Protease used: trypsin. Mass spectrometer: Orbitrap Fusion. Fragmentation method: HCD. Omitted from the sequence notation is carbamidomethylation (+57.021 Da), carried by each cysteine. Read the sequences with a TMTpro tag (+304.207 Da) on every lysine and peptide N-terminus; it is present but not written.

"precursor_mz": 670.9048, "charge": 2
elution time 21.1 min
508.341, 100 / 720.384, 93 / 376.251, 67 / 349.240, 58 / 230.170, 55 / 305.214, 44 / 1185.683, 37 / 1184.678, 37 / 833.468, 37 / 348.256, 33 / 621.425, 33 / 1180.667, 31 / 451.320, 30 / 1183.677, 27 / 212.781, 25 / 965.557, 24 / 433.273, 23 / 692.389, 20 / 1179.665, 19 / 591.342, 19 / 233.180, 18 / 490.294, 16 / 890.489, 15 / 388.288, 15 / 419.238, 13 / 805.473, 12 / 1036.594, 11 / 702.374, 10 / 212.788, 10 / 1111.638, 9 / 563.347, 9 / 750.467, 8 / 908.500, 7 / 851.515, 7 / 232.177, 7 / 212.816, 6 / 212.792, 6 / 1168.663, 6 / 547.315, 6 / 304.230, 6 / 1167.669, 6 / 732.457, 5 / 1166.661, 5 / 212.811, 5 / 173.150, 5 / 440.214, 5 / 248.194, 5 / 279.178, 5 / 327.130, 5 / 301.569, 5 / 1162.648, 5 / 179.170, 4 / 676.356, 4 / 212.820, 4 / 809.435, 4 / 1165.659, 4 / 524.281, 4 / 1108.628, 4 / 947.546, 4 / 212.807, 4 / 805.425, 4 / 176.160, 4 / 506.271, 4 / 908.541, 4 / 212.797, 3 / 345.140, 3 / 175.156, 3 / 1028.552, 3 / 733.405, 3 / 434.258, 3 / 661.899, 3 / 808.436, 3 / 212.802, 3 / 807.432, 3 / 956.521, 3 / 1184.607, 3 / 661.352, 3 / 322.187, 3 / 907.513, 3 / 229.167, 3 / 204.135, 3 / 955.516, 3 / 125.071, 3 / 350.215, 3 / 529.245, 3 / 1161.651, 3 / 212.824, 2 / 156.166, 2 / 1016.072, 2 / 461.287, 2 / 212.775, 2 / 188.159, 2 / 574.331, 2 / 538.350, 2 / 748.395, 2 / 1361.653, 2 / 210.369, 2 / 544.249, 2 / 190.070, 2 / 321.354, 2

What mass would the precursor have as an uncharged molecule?
Computed: 1339.795 Da. Method: (m/z − 1.00728) × 2.

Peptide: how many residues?
8 residues in total.

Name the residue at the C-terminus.
K = lysine.

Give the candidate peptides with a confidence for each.
AGGTEIGK
How sure: 99%

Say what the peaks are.
y1	451.320
y2	508.341
y3	621.425
y4	750.467
y5	851.515
y6	908.541
y7	965.557
b1	376.251
b2	433.273
b3	490.294
b4	591.342
b5	720.384
b6	833.468
b7	890.489
y4-H2O	732.457
y7-H2O	947.546
b5-H2O	702.374
a1	348.256
a4	563.347
a5	692.389
a6	805.473
parent-H2O++	661.899
GGTE internal	345.140
intact tag	305.214

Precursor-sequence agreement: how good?
Theoretical m/z 670.9051; mass error -0.5 ppm.

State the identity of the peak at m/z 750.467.
You are looking at y4 at m/z 750.467, which corresponds to the last 4 residues (EIGK), charge 1+.

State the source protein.
Zinc finger Ran-binding domain-containing protein 2 (Zranb2, O35986), residues 47 to 54.

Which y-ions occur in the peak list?
y1, y2, y3, y4, y5, y6 and y7.